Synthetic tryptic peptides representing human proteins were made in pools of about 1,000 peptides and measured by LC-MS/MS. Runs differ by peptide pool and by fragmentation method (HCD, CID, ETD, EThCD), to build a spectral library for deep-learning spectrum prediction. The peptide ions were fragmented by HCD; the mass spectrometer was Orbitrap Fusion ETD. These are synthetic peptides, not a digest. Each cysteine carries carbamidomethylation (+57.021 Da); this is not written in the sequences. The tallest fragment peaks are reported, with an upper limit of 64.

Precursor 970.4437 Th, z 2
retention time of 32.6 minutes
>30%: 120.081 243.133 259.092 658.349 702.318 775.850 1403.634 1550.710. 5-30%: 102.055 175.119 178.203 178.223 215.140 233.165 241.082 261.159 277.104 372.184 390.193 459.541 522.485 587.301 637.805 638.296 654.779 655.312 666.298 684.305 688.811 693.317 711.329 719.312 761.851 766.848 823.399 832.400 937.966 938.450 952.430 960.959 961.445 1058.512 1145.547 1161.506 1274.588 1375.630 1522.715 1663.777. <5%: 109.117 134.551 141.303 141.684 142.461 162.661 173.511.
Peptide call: LESTARPSESSEEFLEE
Conf.: very high, 99%
Runners-up: n/a
Modifications: none
Error: +1.8 ppm
Share of listed intensity explained: 78%
Bond coverage: 8 of 16
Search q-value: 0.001
Order not shown by the fragments: L1-E2, S3-R6, P7-S10
Marked peaks:
102.06 E immonium
120.08 F immonium
215.14 a2
233.17 internal FL-28
243.13 b2
259.09 y2-18
261.16 internal FL
277.10 y2
372.18 y3-18
390.19 y3
637.81 b12^2
638.30 b12^2 13C
658.35 b6
666.30 y5
693.32 b13-18^2
702.32 b13^2
766.85 b14-18^2
775.85 b14^2
823.40 b15-18^2
832.40 b15^2
961.45 precursor-18^2
1058.51 b10
1145.55 b11
1274.59 b12
1375.63 a13
1403.63 b13
1522.72 a14
1550.71 b14
1663.78 b15